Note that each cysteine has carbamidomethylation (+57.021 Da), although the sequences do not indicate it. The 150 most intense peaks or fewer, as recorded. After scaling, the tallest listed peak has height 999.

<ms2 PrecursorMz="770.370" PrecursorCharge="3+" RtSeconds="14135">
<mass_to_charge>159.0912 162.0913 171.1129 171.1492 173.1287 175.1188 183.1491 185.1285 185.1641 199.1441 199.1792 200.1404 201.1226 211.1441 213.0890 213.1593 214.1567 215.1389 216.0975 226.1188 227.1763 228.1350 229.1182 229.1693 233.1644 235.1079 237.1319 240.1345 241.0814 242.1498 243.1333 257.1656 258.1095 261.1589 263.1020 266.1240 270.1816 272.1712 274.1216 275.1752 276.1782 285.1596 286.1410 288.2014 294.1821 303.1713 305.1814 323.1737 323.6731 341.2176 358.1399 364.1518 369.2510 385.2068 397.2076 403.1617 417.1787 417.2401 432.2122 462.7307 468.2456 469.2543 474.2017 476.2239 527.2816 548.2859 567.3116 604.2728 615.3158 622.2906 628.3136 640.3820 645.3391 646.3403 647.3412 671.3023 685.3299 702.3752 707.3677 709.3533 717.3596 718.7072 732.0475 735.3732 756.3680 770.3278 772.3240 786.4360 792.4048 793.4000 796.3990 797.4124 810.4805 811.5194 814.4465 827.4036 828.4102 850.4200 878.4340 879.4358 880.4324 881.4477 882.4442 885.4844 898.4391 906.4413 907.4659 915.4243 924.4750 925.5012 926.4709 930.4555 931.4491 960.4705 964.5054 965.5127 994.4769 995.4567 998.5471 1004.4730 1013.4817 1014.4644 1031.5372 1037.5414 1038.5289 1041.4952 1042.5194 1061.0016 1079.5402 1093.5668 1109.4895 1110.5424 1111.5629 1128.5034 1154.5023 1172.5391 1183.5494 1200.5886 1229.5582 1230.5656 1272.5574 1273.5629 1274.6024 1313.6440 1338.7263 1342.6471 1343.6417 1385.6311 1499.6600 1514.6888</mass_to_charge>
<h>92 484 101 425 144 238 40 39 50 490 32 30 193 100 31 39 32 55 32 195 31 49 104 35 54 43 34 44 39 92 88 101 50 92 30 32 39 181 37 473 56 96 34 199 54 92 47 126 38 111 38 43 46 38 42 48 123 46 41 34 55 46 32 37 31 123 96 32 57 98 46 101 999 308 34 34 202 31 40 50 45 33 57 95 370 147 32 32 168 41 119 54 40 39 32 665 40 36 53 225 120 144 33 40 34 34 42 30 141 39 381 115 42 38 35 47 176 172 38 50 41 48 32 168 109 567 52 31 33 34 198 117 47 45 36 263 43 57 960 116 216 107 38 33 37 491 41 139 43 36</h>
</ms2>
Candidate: [Acetyl]-FLEQVHQLYDDSFPMEIR, 99%
Mods: acetylation on the N-terminus | Bonds covered: 14 of 17 | From protein: Signal transducer and activator of transcription 1-alpha/beta (STAT1, P42224)
Marked peaks:
162.0913  a1+
175.1188  y1+
275.1752  a2+
276.1782  a2+ M+1
285.1596  b2-H2O+
288.2014  y2+
303.1713  b2+
323.1737  y5++
323.6731  y5++ M+1
358.1399  internal PME
417.2401  y3+
432.2122  b3+
462.7307  b7++
548.2859  y4+
628.3136  y5-NH3+
645.3391  y5+
646.3403  y5+ M+1
647.3412  y5+ M+2
792.4048  y6+
796.3990  b6+
879.4358  y7+
880.4324  y7+ M+1
906.4413  b7-H2O+
930.4555  y15-H2O++
994.4769  y8+
995.4567  y16-NH3++
1037.5414  b8+
1109.4895  y9+
1200.5886  b9+
1272.5574  y10+
1273.5629  y10+ M+1
1385.6311  y11+
1499.6600  b12-H2O+

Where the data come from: The specimen is from Homo sapiens. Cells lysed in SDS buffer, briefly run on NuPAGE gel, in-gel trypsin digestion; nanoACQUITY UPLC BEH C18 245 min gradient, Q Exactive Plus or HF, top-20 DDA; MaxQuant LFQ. Recorded for this sample: strain: OVISE; material: cultured cells; genotype: ARID1A mutant with tet-inducible wild-type ARID1A; treatment: doxycycline (ARID1A induction); dose: 1 µg/ml; time: 96 h; medium: RPMI 1640 with 10% fetal calf serum. Proteolysis: trypsin. The method of fragmentation was HCD.